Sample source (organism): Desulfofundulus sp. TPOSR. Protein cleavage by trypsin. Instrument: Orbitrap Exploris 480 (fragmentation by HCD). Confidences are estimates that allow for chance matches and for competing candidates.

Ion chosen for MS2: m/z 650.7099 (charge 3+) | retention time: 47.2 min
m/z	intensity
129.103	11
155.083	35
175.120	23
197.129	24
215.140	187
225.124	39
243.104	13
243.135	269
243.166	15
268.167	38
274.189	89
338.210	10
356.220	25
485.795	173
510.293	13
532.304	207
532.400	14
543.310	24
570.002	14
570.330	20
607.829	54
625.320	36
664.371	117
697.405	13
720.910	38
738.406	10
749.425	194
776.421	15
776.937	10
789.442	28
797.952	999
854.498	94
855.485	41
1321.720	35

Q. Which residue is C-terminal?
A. Arginine [R].

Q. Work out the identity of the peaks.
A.
175.120: y1
274.189: y2
485.795: y9++
543.310: y10++
607.829: y11++
664.371: y12++
720.910: y13++
749.425: y14++
797.952: y15++
532.304: y15+++
854.498: y16++
570.002: y16+++
243.135: b2
356.220: b3
510.293: b5
789.442: y15-NH3++
225.124: b2-H2O
338.210: b3-H2O
215.140: a2
155.083: int(PG)
268.167: int(LPG)
625.320: int(PGLLED)

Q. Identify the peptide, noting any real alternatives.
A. ELLPGLLEDLRAAGVEVR (0.99)